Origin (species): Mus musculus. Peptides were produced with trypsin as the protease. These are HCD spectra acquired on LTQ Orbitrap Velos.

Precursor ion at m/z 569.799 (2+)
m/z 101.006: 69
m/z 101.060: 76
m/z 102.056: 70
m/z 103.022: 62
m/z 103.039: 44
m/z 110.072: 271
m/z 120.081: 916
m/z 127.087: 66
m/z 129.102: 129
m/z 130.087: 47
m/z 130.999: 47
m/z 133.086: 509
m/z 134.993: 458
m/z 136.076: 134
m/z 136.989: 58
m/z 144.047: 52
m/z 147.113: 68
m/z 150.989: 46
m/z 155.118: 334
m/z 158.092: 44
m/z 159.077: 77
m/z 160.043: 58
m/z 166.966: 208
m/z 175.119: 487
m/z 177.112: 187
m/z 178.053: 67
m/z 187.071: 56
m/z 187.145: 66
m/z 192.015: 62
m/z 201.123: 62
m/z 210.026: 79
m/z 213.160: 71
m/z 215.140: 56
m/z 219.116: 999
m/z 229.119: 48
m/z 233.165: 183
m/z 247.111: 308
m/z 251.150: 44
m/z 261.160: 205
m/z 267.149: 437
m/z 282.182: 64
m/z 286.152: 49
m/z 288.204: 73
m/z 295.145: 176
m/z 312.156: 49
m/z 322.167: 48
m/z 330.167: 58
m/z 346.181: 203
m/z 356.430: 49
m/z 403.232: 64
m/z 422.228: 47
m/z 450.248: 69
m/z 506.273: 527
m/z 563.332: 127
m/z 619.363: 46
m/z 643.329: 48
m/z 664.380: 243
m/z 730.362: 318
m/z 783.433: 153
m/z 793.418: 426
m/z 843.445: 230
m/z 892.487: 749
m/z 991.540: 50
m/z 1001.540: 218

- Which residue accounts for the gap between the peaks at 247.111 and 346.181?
  A difference of 99.070 is observed; it matches valine (V), residue mass 99.068.

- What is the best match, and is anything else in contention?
  M(ox)VVETLFQR
Certainty: 0.99

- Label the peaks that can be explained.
  a2 219.116
imm(F) 120.081
y7 892.487
y1 175.119
y6 793.418
b2 247.111
y5 664.380
LF internal 261.160
b3 346.181
LF-CO internal 233.165
y4 563.332
imm(E) 102.056
y3 450.248
TL-CO internal 187.145
b3-CH4SO 282.182
VE-CO internal 201.123
VET internal 330.167
TL internal 215.140
y8 991.540
VET-H2O internal 312.156
y2-NH3 286.152
VE internal 229.119
y1-NH3 158.092

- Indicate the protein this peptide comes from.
  Nuclear pore complex protein Nup107 (Nup107, Q8BH74), residues 252 to 260.

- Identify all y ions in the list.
  y1, y3, y4, y5, y6, y7 and y8.

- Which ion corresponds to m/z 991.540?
  The identity of the m/z 991.540 peak is y8: the last 8 residues (VVETLFQR), charge 1+.